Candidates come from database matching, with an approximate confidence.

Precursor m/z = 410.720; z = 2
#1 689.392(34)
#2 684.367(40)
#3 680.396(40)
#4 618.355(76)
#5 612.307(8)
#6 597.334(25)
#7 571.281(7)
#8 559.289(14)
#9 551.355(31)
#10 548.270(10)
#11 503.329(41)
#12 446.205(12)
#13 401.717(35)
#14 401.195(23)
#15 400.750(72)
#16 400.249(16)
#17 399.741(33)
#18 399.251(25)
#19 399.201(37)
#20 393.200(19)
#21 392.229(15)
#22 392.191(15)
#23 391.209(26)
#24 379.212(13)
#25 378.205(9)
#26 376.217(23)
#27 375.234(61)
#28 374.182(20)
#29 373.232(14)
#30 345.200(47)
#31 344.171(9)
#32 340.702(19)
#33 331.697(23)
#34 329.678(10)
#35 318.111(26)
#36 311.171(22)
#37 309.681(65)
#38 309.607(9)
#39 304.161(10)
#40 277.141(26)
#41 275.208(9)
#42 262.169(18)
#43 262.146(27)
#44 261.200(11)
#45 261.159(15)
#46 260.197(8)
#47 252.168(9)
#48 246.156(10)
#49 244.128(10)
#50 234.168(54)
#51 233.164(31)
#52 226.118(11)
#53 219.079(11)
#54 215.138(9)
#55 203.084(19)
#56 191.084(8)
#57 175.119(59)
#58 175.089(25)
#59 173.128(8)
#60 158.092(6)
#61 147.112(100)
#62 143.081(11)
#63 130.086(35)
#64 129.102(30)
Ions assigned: 175.12: y1 +R | 375.23: y3 +IS | 503.33: y4 +K | 252.17: y4 2+ | 618.36: y5 +D | 309.68: y5 2+ | 689.39: y6 +A | 345.20: y6 2+ | 203.08: b2 +MA | 318.11: b3 +D | 446.21: b4 +K | 559.29: b5 +I | 158.09: y1-NH3 | 175.09: a2 | 401.72: parent-H2O 2+
Candidate: MADKISR 98%
Chemical formula: C33H61N11O11S; Explained intensity: 33%; Bonds covered: 6 of 6; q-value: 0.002; Precursor neutral mass: 819.425 Da; Order taken from the database: none

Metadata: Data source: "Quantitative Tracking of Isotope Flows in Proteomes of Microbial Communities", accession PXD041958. Sample details: organism: acid mine drainage microbial community; material: biofilm; time: time point 0; setting: laboratory bioreactor, 40 °C, aerobic. Enzymatic digestion was performed using trypsin. Data were collected with CID fragmentation on LTQ Orbitrap Velos.